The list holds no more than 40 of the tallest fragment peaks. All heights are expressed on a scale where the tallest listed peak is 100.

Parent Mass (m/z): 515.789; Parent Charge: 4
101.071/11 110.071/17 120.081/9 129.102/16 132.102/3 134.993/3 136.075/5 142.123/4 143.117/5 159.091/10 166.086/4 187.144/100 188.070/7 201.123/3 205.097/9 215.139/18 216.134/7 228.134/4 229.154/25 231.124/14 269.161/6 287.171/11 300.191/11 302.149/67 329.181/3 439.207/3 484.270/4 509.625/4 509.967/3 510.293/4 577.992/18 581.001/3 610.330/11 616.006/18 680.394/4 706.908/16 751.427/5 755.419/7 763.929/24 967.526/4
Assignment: TINPAKRITADQALKHPW
Conf.: 90%
Share of listed intensity explained: 56%
Backbone bonds with an ion: 6 of 17
Protein match: Calcium/calmodulin-dependent protein kinase type II subunit gamma (CAMK2G, Q13555)
Protein positions: 254-271
Observed mass: 2059.127 Da
Order not fixed by the main ion series: T1-I2, P4-Q12, A13-K15
Peaks accounted for: immonium Q = 101.071, immonium H = 110.071, immonium W = 159.091, a2 = 187.144, y1 = 205.097, b2 = 215.139, internal IN = 228.134, y2 = 302.149, b3 = 329.181, y3 = 439.207, y15^3 = 577.992, y16^3 = 616.006, y6 = 751.427

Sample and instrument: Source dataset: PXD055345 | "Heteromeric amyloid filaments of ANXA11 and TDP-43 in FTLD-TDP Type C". Organism of origin: Homo sapiens. Sample conditions: material: prefrontal cortex, sarkosyl-insoluble filament extract; clinical group: FTLD-TDP type C; extract: sarkosyl-insoluble, chymotrypsin digest; fraction: 4. Protease used: chymotrypsin. Data were collected with HCD fragmentation on Q Exactive Plus.